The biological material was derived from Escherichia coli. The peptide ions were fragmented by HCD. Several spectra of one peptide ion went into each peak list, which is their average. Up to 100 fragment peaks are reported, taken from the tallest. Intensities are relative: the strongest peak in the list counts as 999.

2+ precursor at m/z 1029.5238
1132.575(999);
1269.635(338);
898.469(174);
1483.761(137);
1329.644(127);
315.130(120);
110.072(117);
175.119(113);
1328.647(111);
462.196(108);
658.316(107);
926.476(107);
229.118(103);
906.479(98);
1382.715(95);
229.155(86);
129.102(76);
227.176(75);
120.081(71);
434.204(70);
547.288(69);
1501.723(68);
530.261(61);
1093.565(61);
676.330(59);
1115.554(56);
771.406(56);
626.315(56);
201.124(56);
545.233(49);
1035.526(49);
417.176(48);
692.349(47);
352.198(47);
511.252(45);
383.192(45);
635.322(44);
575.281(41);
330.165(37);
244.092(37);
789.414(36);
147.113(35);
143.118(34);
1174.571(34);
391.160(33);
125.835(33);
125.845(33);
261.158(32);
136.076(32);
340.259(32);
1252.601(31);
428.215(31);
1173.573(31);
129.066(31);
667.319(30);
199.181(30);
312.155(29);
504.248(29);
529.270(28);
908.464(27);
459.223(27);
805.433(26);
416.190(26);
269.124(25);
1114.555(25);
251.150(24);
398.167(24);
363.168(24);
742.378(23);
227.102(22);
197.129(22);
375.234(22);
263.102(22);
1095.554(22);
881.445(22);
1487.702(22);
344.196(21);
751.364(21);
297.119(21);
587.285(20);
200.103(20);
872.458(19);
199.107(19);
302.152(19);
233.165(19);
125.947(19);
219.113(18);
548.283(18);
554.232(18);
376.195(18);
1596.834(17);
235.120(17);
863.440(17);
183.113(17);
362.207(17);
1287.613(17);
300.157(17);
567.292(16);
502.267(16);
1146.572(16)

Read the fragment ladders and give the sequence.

The neutral mass of the precursor (m/z 1029.5238, 2+) is 2057.033 Da.

y series | from C-terminus | start H2O + H+ (19.018):
y1 175.119: +156.101 = R
y 692.349: +517.230 = unidentified residues
y 805.433: +113.084 = L/I
y 906.479: +101.046 = T
y 1035.526: +129.047 = E
y 1132.575: +97.049 = P
y 1269.635: +137.060 = H
y 1382.715: +113.080 = L/I
y 1483.761: +101.046 = T
y 1596.834: +113.073 = L/I
From the final y ion to the whole peptide (MH+): 461.21 = unidentified residues

From the N-terminus, the b series, with one proton (1.007) as its origin:
b 129.066: +128.059 = a gap consistent with Q, or A + G
b 200.103: +71.037 = A
b 315.130: +115.027 = D
b 462.196: +147.066 = F
b 575.281: +113.085 = L/I
b 676.330: +101.049 = T
b 789.414: +113.084 = L/I
b 926.476: +137.062 = H

Reading, N- to C-terminus: (128.059 Da)ADFLTLHPETL(517.230 Da)R (unresolved stretches are given as masses). L stands for leucine or isoleucine, which have the same mass.

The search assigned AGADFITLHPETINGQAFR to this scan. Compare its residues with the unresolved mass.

128.059 Da is AG, whose residues add up to 128.059.
517.230 Da is NGQAF, whose residues add up to 517.228.
The peptide's calculated mass is 2057.033 Da.

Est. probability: 0.99
Peak labels: 110.072 [Imm-H], 120.081 [Imm-F], 129.066 [b2], 175.119 [y1], 199.107 [int PE-CO], 200.103 [b3], 219.113 [int AF], 227.102 [int PE], 233.165 [int FI-CO], 235.120 [int HP], 244.092 [int GAD], 251.150 [int LH], 261.158 [int FI], 263.102 [int DF], 297.119 [b4-H2O], 315.130 [b4], 344.196 [int FIT-H2O], 352.198 [int TLH], 362.207 [int FIT], 376.195 [y3-NH3], 391.160 [int GADF], 434.204 [a5], 462.196 [b5], 547.288 [a6], 548.283 [a6 M+1], 575.281 [b6], 626.315 [y11-H2O++], 635.322 [y11++], 658.316 [b7-H2O], 676.330 [b7], 692.349 [y6], 742.378 [y13++], 771.406 [b8-H2O], 789.414 [b8], 805.433 [y7], 872.458 [y15++], 898.469 [a9], 906.479 [y8], 908.464 [b9-H2O], 926.476 [b9], 1035.526 [y9], 1114.555 [y10-H2O], 1115.554 [y10-NH3], 1132.575 [y10], 1252.601 [y11-NH3], 1269.635 [y11], 1382.715 [y12], 1483.761 [y13], 1596.834 [y14]